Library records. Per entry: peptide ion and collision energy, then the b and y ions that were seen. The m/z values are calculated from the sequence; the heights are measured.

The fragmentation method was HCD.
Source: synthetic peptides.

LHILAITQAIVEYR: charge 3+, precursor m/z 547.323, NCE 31
<peaks>
    175.119[11] y1
    251.150[18] b2
    283.650[4] y4^2
    331.223[1] b6^2
    338.182[30] y2
    340.192[4] y5^2
    364.234[15] b3
    381.747[11] b7^2
    445.777[5] b8^2
    467.225[34] y3
    477.318[8] b4
    481.295[7] b9^2
    548.355[60] b5
    566.293[100] y4
    661.440[47] b6
    679.377[61] y5
    750.414[57] y6
    762.487[8] b7
    878.473[15] y7
    890.546[8] b8
    961.583[19] b9
    979.521[4] y8
</peaks>

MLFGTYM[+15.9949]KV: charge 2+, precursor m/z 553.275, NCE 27
<peaks>
    118.086[2] y1
    245.132[50] b2
    246.181[7] y2
    392.200[6] b3
    393.217[6] y3
    431.212[19] y7^2
    449.222[1] b4
    487.754[3] y8^2
    556.280[6] y4
    657.328[8] y5
    713.333[1] b6
    714.349[39] y6
    861.417[100] y7
    974.502[15] y8
</peaks>

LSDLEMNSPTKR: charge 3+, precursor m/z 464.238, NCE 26
<peaks>
    175.119[5] y1
    201.123[19] b2
    316.150[5] b3
    417.219[7] y7^2
    481.740[12] y8^2
    501.314[5] y4
    538.282[24] y9^2
    588.346[6] y5
    595.795[61] y10^2
    639.311[100] y11^2
    702.389[10] y6
    833.430[10] y7
    962.472[6] y8
</peaks>

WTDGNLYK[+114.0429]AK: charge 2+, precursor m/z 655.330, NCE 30
<peaks>
    147.113[17] y1
    218.150[21] y2
    288.134[15] b2
    460.288[31] y3
    623.351[42] y4
    736.435[21] y5
    850.478[10] y6
    907.500[31] y7
    1022.527[100] y8
    1123.574[53] y9
</peaks>

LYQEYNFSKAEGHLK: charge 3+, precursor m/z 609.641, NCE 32
<peaks>
    147.113[24] y1
    260.197[32] y2
    277.155[42] b2
    391.730[4] y7^2
    397.256[8] y3
    405.213[8] b3
    435.246[8] y8^2
    454.277[28] y4
    508.780[20] y9^2
    534.256[4] b4
    565.801[28] y10^2
    583.320[20] y5
    647.333[64] y11^2
    654.357[52] y6
    711.854[86] y12^2
    775.884[100] y13^2
    782.452[26] y7
    784.362[2] b13^2
    840.904[8] b14^2
    857.415[60] y14^2
    869.484[50] y8
    1016.552[26] y9
    1130.595[24] y10
    1293.659[20] y11
    1422.701[8] y12
</peaks>

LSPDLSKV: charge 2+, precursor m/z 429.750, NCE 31
<peaks>
    118.086[15] y1
    201.123[35] b2
    246.181[17] y2
    298.176[4] b3
    329.692[100] y6^2
    333.213[22] y3
    373.208[6] y7^2
    413.203[21] b4
    446.297[23] y4
    561.324[40] y5
    658.377[52] y6
    745.409[12] y7
</peaks>

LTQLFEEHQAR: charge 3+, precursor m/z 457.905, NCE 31
<peaks>
    175.119[20] y1
    215.139[31] b2
    246.156[25] y2
    256.140[17] y4^2
    320.662[11] y5^2
    343.198[19] b3
    374.215[43] y3
    385.183[23] y6^2
    458.717[87] y7^2
    511.274[70] y4
    515.259[54] y8^2
    579.289[10] y9^2
    629.812[23] y10^2
    640.316[65] y5
    769.359[80] y6
    916.427[100] y7
    1029.511[40] y8
</peaks>

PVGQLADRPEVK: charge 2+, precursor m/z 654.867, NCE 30
<peaks>
    147.113[38] y1
    197.128[40] b2
    246.181[32] y2
    254.150[15] b3
    375.224[2] y3
    382.208[29] b4
    472.277[11] y4
    495.293[13] b5
    532.280[17] b10^2
    556.807[59] y10^2
    581.814[20] b11^2
    606.341[32] y11^2
    628.378[37] y5
    681.357[21] b7
    743.405[17] y6
    814.442[54] y7
    837.458[9] b8
    927.526[41] y8
    1055.584[11] y9
    1063.553[28] b10
    1112.606[100] y10
    1162.621[9] b11
    1211.674[15] y11
</peaks>